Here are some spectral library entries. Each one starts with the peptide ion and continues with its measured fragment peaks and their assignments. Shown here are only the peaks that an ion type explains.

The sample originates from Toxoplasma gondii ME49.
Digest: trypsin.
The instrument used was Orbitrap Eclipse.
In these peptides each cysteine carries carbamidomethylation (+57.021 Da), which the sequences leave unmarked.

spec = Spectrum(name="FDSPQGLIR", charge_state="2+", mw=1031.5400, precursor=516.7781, peaks=[(84.044, 13, "immonium Q-NH3"), (86.096, 25, "immonium L/I"), (101.070, 8, "immonium Q"), (120.080, 83, "immonium F"), (175.119, 21, "y1"), (226.119, 10, "internal PQ"), (235.108, 30, "a2"), (263.102, 48, "b2"), (288.203, 9, "y2"), (333.700, 8, "y6-NH3(2+)"), (342.214, 55, "y6(2+)"), (350.135, 6, "b3"), (376.725, 17, "y7-H2O(2+)"), (385.731, 16, "y7(2+)"), (458.309, 48, "y4"), (569.341, 12, "y5-NH3"), (586.368, 40, "y5"), (683.420, 100, "y6"), (770.453, 86, "y7"), (867.466, 7, "y8-H2O"), (885.480, 45, "y8")])
Confidence: very high

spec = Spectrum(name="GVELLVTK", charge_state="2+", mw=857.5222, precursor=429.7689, peaks=[(84.044, 2, "immonium E-H2O"), (84.081, 4, "immonium K-NH3"), (86.096, 39, "immonium L/I"), (102.055, 5, "immonium E"), (129.102, 100, "a2"), (130.086, 3, "y1-NH3"), (147.113, 9, "y1"), (157.097, 21, "b2"), (201.123, 5, "internal VT"), (215.139, 10, "internal EL-CO"), (225.123, 3, "internal EL-H2O"), (227.175, 5, "internal LL"), (230.150, 4, "y2-H2O"), (243.134, 16, "internal EL"), (248.161, 28, "y2"), (286.140, 4, "b3"), (314.208, 2, "internal LVT"), (338.207, 7, "internal ELL-H2O"), (347.229, 17, "y3"), (356.218, 15, "internal ELL"), (427.292, 3, "internal LLVT"), (455.286, 3, "internal VELL"), (460.313, 12, "y4"), (573.397, 13, "y5"), (684.427, 8, "y6-H2O"), (702.439, 30, "y6")])
Confidence: very high

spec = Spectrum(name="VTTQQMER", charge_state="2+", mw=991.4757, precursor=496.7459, peaks=[(84.044, 14, "immonium E-H2O"), (101.071, 18, "immonium Q"), (173.129, 100, "a2"), (175.119, 46, "y1"), (183.113, 31, "b2-H2O"), (201.124, 55, "b2"), (284.162, 12, "b3-H2O"), (304.163, 19, "y2"), (435.204, 35, "y3"), (563.261, 73, "y4"), (674.298, 25, "y5-NH3"), (691.320, 49, "y5"), (792.367, 86, "y6"), (893.415, 20, "y7")])
Confidence: very high